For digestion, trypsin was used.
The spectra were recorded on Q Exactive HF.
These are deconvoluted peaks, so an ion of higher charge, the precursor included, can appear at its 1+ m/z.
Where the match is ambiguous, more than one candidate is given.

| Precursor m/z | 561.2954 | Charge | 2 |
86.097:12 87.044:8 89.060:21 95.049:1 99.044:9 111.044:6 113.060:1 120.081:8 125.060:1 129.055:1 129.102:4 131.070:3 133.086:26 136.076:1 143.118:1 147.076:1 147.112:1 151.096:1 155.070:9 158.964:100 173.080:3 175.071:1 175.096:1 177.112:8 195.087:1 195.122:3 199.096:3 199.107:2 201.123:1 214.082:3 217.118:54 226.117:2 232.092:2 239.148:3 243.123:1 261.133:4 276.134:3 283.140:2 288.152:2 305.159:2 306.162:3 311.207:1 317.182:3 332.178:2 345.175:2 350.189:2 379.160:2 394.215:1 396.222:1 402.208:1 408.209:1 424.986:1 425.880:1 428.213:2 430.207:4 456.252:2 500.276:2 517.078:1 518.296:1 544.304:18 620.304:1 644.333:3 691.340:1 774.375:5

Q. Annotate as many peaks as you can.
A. 86.097 imm(L/I), 120.081 imm(F), 147.076 a2, 175.071 b2, 199.107 y2-H2O, 214.082 b3-H2O, 217.118 y2, 232.092 b3, 317.182 a4, 345.175 b4, 620.304 b6, 691.340 b7, 774.375 b8-H2O

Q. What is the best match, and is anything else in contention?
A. SSGIFQATIPT 99%